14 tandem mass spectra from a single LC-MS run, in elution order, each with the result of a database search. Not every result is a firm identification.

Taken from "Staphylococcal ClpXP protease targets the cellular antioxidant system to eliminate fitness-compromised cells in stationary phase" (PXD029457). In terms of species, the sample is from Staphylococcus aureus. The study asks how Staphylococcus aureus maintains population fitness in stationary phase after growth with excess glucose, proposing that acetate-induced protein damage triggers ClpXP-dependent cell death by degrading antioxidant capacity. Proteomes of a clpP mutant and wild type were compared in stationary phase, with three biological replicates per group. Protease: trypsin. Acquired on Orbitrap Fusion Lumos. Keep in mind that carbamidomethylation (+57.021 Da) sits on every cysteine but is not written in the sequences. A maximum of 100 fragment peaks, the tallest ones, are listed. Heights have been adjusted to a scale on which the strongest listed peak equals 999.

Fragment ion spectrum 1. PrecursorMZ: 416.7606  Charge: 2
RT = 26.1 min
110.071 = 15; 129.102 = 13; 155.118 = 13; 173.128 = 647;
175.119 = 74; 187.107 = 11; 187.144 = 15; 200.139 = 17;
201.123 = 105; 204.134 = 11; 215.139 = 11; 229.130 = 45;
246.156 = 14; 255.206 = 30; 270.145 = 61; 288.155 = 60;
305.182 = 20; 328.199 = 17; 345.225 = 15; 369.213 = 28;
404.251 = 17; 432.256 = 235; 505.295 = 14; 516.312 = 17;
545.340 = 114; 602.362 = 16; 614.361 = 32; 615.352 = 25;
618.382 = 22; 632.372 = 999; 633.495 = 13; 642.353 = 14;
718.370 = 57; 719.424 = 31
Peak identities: y1-H2O (129.10), a2 (187.14), b2 (215.14), y3-NH3 (288.16), y3 (305.18), y4 (404.25), y5 (505.30), y6 (618.38), y7 (719.42)
Likeliest peptide: ITLTVGTK (0.90)
Modified residues: none; Residues the ladder does not order: G6-K8

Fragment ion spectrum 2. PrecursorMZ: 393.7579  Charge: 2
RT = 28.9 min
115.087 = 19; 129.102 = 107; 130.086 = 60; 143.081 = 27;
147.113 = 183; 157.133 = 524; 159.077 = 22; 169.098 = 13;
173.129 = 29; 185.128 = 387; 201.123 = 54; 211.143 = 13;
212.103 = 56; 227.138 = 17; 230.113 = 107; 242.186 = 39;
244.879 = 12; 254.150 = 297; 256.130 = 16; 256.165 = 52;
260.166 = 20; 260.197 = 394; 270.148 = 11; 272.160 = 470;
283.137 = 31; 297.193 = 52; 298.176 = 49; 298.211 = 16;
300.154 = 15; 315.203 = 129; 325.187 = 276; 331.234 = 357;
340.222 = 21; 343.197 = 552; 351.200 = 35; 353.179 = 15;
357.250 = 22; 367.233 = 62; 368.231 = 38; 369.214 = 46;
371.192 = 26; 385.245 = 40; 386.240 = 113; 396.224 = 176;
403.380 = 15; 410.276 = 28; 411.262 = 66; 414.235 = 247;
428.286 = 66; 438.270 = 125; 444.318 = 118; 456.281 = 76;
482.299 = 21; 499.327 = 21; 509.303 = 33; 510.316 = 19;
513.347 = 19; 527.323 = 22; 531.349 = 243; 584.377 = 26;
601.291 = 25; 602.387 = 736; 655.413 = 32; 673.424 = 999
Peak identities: int(AA-CO) (115.09), y1-H2O (129.10), y1-NH3 (130.09), int(AA) (143.08), y1 (147.11), a2 (157.13), int(AS) (159.08), int(SL-CO) (173.13), b2 (185.13), int(SL) (201.12), int(AAS-H2O) (212.10), int(AAS) (230.11), y2-H2O (242.19), int(ASL-H2O) (254.15), b3 (256.17), y2 (260.20), int(ASL) (272.16), int(LAL) (298.21), a4 (315.20), b4-H2O (325.19), y3 (331.23), b4 (343.20), p-NH3²⁺ (385.25), a5 (428.29), b5-H2O (438.27), y4 (444.32), b5 (456.28), a6 (499.33), b6-H2O (509.30), b6 (527.32), y5 (531.35), y6-H2O (584.38), y6 (602.39), y7-H2O (655.41), y7 (673.42)
Likeliest peptide: IAASLALK (0.98)
Modified residues: none; Residues the ladder does not order: none

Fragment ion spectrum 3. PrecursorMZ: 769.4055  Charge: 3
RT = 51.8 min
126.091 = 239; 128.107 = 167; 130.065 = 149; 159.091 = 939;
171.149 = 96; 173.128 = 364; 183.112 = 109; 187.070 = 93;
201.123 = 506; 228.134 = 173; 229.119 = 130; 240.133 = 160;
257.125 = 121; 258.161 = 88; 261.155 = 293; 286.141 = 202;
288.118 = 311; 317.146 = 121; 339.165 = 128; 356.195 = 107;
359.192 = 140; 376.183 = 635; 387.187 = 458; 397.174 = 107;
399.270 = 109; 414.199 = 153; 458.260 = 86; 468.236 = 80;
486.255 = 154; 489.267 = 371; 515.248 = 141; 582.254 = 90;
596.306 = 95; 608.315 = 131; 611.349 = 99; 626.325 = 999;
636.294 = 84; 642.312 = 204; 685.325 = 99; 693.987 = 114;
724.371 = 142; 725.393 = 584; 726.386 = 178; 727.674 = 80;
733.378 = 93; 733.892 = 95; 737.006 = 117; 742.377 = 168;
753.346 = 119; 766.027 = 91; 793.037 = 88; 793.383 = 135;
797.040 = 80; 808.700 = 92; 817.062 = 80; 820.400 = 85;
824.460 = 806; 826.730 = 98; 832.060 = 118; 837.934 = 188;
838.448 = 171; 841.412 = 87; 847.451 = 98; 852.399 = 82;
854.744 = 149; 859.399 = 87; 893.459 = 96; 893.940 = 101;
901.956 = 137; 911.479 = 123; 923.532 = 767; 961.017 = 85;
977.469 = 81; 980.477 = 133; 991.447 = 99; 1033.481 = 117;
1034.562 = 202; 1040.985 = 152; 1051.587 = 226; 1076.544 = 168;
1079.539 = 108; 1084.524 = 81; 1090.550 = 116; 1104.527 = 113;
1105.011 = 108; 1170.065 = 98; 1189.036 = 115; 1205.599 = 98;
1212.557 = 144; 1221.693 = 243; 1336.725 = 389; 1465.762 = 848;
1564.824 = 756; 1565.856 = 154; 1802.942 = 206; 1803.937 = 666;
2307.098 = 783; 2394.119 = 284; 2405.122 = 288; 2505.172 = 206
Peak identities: nothing assigned
Likeliest peptide: unknown

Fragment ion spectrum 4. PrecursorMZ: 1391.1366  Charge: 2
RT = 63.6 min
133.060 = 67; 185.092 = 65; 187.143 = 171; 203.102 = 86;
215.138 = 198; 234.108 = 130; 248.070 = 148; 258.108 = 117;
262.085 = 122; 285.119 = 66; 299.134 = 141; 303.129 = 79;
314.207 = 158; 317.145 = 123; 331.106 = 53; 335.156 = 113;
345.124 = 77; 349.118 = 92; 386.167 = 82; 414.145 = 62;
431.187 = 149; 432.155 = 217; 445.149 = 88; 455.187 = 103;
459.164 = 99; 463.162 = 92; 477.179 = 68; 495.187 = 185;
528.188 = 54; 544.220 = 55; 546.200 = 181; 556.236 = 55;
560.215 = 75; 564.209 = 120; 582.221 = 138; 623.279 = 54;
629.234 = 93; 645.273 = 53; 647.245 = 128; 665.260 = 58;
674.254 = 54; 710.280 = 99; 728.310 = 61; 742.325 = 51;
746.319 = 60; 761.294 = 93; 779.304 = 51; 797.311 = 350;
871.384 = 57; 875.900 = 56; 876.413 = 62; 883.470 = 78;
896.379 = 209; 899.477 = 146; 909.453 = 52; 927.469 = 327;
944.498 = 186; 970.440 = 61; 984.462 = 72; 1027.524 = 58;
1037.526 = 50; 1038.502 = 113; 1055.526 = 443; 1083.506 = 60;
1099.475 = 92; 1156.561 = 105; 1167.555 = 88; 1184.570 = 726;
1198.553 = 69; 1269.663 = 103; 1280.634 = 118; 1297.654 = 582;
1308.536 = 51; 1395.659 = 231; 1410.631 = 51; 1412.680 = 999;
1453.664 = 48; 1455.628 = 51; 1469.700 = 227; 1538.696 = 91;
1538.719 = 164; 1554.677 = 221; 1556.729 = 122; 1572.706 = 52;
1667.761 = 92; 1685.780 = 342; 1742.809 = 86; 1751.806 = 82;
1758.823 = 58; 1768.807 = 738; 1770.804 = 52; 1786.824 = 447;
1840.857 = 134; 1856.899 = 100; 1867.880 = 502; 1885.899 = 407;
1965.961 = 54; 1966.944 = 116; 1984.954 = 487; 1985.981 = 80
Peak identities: nothing assigned
Likeliest peptide: not identified

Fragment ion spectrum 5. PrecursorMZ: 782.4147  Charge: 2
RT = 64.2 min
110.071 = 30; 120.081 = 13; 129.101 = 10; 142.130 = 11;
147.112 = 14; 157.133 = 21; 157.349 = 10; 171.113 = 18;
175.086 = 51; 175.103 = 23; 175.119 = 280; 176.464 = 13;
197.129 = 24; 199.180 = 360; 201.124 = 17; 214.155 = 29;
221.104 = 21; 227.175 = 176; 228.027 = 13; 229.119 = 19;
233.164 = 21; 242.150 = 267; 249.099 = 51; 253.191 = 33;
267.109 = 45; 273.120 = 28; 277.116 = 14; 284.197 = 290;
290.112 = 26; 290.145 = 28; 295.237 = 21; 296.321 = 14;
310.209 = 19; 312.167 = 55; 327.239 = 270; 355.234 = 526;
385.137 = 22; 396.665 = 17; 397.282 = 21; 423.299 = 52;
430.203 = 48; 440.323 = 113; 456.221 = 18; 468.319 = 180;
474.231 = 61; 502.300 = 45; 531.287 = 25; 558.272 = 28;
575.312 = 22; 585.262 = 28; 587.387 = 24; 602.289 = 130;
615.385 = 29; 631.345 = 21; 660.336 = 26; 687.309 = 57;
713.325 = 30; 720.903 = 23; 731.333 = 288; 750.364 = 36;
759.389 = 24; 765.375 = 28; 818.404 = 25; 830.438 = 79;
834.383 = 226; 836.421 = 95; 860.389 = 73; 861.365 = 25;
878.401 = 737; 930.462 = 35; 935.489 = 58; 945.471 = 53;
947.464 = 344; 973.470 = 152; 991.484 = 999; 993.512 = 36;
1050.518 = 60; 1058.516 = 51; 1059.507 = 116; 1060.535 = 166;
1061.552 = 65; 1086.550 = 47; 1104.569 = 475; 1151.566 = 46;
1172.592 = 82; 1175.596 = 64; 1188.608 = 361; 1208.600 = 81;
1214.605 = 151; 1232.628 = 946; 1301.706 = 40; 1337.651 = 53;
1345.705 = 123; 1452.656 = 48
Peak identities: nothing assigned
Likeliest peptide: unknown
A peptide near this m/z would explain some peaks: IDEGTDVNFGELTR (2+, m/z 783.38): y1 (175.12), b2 (229.12), y5 (575.31), y7 (836.42), y8 (935.49), y9 (1050.52), y10 (1151.57), y13 (1452.66)

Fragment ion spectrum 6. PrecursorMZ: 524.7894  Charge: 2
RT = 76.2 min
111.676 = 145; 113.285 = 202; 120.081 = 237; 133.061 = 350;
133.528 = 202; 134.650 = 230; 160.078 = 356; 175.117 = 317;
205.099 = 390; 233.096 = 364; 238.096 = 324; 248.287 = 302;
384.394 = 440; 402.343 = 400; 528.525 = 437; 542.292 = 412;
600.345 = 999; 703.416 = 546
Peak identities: nothing assigned
Likeliest peptide: no peptide assigned

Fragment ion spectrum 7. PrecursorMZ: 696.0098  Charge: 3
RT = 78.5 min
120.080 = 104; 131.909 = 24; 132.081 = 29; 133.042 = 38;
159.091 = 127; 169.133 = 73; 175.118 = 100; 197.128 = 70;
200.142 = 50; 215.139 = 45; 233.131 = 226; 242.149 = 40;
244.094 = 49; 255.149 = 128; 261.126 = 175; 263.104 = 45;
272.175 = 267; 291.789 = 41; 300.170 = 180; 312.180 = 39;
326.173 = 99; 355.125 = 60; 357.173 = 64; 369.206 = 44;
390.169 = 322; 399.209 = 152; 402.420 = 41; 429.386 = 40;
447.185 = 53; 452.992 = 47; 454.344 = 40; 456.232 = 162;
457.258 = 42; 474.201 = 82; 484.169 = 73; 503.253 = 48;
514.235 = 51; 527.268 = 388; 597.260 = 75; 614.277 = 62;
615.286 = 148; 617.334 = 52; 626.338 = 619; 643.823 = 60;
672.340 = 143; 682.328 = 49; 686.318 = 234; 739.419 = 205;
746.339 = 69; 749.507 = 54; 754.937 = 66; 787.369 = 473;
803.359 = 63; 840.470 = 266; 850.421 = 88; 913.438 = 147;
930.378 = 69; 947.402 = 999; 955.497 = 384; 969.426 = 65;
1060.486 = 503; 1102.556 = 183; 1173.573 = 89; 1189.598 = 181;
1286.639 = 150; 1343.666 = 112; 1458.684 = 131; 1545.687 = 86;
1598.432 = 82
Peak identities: F immonium (120.08), y1 (175.12), y3 (369.21), y11²⁺ (643.82), y15²⁺ (850.42), y9 (1060.49), y10 (1173.57), y11 (1286.64)
Likeliest peptide: GITDGQVEIIAMNNNFHGR (0.55); or none of these (0.45)

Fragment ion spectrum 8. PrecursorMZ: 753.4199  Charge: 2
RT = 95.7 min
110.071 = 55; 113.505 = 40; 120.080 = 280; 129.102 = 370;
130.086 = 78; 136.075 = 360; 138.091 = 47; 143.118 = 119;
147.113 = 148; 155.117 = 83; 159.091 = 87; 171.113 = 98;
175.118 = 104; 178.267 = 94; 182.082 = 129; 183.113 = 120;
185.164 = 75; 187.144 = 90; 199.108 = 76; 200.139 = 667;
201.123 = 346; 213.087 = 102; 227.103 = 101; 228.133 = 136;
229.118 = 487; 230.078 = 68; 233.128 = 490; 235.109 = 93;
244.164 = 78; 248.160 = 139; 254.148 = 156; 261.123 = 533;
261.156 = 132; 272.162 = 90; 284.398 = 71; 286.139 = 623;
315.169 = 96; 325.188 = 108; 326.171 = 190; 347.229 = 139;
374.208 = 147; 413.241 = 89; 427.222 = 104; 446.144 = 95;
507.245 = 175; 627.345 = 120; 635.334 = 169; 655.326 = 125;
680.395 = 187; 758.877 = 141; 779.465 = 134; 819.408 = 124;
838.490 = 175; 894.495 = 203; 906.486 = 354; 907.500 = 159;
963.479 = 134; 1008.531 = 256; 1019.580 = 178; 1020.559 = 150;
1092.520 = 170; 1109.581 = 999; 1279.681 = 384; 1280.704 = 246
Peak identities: nothing assigned
Likeliest peptide: unassigned

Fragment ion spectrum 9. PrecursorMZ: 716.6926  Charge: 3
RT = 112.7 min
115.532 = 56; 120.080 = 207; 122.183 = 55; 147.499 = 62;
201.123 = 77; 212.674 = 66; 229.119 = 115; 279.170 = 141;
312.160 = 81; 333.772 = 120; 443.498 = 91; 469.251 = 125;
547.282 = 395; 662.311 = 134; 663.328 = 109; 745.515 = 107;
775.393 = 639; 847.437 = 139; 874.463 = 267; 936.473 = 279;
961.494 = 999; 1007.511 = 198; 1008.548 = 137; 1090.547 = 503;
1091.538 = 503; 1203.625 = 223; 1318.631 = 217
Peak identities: nothing assigned
Likeliest peptide: no peptide assigned

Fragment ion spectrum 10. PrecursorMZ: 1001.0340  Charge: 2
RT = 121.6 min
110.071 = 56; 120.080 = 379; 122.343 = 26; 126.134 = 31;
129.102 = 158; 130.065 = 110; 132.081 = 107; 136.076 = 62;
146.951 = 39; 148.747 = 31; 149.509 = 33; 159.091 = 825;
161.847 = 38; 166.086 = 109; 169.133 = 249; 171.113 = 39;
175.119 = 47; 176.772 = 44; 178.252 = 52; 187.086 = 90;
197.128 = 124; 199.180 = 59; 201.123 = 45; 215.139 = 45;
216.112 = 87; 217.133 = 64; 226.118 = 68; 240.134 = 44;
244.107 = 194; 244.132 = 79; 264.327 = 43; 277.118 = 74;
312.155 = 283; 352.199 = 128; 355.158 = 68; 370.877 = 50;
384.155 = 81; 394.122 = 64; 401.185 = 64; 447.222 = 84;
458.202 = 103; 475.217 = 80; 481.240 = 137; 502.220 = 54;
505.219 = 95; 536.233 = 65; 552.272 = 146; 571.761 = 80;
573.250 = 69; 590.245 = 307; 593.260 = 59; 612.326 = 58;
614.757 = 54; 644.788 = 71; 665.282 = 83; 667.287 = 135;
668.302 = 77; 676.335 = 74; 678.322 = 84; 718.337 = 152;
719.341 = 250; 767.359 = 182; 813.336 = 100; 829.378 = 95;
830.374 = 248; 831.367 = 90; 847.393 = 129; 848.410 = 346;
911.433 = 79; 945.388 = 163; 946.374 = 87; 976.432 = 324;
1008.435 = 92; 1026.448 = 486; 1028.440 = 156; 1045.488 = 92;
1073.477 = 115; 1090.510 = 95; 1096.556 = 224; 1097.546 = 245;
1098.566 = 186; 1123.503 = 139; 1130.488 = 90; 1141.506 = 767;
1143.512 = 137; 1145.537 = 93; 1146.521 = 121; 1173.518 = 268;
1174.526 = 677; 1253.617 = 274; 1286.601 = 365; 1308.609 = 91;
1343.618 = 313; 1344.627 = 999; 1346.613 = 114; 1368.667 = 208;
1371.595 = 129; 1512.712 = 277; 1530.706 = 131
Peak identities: nothing assigned
Likeliest peptide: no peptide assigned

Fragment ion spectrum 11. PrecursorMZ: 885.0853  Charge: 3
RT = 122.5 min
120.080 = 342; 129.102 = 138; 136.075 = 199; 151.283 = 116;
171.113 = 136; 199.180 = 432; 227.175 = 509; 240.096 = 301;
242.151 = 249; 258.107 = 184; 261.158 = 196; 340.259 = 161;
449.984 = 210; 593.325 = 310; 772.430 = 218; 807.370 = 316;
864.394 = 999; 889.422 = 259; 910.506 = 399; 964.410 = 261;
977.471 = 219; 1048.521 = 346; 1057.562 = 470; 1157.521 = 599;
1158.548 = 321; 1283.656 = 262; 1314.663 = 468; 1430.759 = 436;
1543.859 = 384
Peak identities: nothing assigned
Likeliest peptide: no peptide assigned

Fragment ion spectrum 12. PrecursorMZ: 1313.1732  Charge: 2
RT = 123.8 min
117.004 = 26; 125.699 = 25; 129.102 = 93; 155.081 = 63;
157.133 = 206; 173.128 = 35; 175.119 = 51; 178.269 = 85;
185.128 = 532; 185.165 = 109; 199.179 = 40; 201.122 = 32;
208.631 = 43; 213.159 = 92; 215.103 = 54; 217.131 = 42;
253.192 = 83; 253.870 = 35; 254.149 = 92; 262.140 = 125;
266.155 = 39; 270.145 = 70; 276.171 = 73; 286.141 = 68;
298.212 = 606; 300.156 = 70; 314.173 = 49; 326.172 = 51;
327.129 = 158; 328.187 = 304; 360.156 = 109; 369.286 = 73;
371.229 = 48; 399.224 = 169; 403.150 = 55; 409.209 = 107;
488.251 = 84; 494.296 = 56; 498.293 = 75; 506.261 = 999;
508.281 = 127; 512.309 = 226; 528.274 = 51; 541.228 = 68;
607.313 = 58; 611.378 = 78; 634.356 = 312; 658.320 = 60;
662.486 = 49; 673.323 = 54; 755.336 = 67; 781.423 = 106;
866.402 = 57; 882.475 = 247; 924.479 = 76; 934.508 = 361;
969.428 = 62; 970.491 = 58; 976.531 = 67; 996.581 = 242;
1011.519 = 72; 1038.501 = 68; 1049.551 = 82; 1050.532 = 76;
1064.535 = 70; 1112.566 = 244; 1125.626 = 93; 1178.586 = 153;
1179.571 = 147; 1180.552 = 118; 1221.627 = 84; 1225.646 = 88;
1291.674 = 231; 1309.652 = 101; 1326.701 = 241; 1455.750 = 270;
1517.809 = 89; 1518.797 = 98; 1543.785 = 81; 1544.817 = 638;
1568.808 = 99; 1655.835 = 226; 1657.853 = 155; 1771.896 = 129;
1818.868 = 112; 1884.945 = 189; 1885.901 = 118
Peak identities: nothing assigned
Likeliest peptide: no reliable match

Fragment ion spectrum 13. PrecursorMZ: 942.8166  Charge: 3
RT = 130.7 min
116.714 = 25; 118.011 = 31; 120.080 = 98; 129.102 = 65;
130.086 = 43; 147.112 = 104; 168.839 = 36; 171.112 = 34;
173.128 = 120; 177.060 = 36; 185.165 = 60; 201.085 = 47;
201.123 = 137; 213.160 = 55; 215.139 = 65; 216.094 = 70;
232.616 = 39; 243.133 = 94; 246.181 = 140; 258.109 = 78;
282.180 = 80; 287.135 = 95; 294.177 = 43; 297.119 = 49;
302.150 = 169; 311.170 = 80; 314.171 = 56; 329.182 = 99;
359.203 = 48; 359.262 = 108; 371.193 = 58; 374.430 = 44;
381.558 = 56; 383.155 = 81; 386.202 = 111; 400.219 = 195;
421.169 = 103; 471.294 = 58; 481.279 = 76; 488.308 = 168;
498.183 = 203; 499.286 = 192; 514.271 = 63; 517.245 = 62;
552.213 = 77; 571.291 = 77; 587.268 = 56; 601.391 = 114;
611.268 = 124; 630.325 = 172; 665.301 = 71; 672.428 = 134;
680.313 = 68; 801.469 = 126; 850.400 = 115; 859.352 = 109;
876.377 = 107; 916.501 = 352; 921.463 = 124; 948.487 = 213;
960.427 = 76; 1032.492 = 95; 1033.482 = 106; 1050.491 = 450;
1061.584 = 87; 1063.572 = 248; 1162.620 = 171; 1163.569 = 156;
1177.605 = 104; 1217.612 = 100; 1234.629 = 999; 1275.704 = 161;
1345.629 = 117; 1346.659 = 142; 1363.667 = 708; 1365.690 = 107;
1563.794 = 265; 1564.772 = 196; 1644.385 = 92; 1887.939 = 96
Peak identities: nothing assigned
Likeliest peptide: unassigned

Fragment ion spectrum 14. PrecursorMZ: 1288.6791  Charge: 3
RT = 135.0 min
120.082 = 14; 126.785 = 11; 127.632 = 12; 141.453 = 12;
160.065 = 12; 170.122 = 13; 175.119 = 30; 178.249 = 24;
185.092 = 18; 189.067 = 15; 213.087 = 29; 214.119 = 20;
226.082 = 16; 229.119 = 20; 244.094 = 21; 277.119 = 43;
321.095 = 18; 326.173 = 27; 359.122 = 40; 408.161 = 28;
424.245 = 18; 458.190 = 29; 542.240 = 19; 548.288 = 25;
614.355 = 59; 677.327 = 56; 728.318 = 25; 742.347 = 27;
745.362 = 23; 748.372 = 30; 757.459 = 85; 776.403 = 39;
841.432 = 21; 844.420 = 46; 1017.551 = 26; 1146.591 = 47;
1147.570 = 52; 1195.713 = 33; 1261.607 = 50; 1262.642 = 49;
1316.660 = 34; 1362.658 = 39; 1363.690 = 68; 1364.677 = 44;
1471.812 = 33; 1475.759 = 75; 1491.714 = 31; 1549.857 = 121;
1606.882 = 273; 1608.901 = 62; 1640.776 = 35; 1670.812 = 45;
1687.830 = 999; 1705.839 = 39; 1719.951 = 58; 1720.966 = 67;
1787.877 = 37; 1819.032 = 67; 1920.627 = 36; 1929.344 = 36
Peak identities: nothing assigned
Likeliest peptide: not identified